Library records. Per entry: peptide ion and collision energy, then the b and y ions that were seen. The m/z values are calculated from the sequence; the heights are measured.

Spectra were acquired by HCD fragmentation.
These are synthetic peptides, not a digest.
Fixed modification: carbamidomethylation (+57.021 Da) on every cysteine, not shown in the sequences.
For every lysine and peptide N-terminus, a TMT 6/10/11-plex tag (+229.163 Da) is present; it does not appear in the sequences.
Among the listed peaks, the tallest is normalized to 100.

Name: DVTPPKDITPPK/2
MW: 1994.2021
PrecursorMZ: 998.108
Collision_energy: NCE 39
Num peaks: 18
345.197 100 b1
376.276 79 y1
444.266 46 b2
473.328 53 y2
545.313 41 b3
570.381 84 y3
606.355 25 b7^2
642.366 4 b4
662.897 4 b8^2
671.429 15 y4
677.429 10 y8^2
713.421 2 b9^2
725.955 14 y9^2
899.540 4 y6
1211.704 21 b7
1324.788 4 b8
1353.851 4 y8
1450.903 5 y9

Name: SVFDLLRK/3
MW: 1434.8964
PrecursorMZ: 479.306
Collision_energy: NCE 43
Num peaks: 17
266.692 5 y2^2
317.202 38 b1
323.234 4 y3^2
376.276 64 y1
379.776 92 y4^2
416.271 54 b2
437.290 3 y5^2
510.824 4 y6^2
530.821 2 b7^2
532.377 1 y2
560.358 4 y7^2
563.339 18 b3
678.366 100 b4
758.545 1 y4
791.450 12 b5
904.534 4 b6
1020.640 1 y6

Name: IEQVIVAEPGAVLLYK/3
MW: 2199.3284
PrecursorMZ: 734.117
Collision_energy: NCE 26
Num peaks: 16
343.254 11 b1
376.276 41 y1
539.339 90 y2
545.347 48 y8^2
600.355 4 b3
652.423 56 y3
699.424 15 b4
765.507 50 y4
812.508 33 b5
864.576 11 y5
911.576 29 b6
982.613 18 b7
992.634 5 y7
1089.687 45 y8
1111.656 100 b8
1336.767 5 b11

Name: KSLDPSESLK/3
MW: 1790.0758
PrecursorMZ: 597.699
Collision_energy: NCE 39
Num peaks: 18
294.218 2 b1^2
337.734 5 b2^2
376.276 11 y1
394.276 5 b3^2
445.263 1 y6^2
451.789 100 b4^2
489.360 4 y2
500.316 1 b5^2
543.832 2 b6^2
576.392 8 y3
587.428 1 b1
608.353 3 b7^2
651.869 2 b8^2
674.460 1 b2
705.434 3 y4
792.466 3 y5
889.519 18 y6
902.571 5 b4

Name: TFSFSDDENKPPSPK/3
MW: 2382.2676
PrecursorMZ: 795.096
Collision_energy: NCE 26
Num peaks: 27
331.218 8 b1
376.276 3 y1
377.737 16 y5^2
473.328 15 y2
478.286 5 b2
556.366 8 y6^2
560.361 4 y3
565.318 3 b3
613.387 14 y7^2
657.413 10 y4
677.908 42 y8^2
712.387 3 b4
735.422 31 y9^2
754.466 60 y5
792.935 2 y10^2
815.412 100 b10^2
836.451 6 y11^2
863.938 9 b11^2
909.986 4 y12^2
914.446 14 b6
953.502 7 y13^2
955.980 12 b13^2
1027.036 10 y14^2
1029.473 17 b7
1158.515 5 b8
1272.558 3 b9
1629.816 3 b10

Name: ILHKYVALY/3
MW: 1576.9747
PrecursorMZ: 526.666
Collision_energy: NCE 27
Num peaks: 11
182.081 10 y1
295.165 11 y2
297.202 4 b3^2
343.254 1 b1
456.338 3 b2
475.831 15 b4^2
557.363 18 b5^2
593.397 4 b3
606.897 37 b6^2
642.416 100 b7^2
698.958 31 b8^2